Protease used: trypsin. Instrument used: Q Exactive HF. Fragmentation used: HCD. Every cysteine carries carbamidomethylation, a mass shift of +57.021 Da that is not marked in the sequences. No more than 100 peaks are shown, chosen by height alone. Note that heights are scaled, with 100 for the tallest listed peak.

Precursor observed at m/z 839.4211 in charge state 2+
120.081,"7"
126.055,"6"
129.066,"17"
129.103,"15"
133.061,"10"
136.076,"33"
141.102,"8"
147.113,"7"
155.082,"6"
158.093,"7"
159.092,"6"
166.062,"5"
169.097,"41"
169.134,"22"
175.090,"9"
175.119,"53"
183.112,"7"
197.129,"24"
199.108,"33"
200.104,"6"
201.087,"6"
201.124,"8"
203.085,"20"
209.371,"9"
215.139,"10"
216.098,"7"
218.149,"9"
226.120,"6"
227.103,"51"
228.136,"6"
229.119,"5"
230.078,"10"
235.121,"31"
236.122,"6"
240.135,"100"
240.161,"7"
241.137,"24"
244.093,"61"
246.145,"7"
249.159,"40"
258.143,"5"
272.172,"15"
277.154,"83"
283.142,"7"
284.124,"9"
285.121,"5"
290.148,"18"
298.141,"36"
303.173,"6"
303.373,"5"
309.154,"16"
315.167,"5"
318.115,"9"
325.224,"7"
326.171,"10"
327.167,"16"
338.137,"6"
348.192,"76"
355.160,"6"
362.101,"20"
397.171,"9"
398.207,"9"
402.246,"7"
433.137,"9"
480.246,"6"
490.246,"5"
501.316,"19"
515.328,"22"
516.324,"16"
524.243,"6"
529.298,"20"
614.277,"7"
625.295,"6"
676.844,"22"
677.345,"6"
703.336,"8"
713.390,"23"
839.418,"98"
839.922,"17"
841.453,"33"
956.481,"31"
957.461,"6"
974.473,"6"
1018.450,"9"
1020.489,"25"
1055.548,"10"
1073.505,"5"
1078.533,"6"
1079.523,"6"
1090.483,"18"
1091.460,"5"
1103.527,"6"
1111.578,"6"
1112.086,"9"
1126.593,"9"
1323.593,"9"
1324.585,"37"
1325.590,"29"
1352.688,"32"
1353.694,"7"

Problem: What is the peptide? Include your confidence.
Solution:
#1 VPEPEAVDQPDVVQR: 99%

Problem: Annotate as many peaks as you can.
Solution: 158.093 y1-NH3 | 169.134 a2 | 175.119 y1 | 197.129 b2 | 326.171 b3 | 402.246 y3 | 501.316 y4 | 676.844 y12(2+) | 677.345 y12(2+) isotope | 713.390 y6 | 841.453 y7 | 956.481 y8 | 1055.548 y9 | 1126.593 y10 | 1352.688 y12 | 1353.694 y12 isotope

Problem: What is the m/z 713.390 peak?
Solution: The peak at m/z 713.390 is y6: the last 6 residues (PDVVQR), charge 1+.

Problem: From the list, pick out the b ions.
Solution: b2 and b3.

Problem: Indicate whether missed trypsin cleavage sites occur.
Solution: No, none.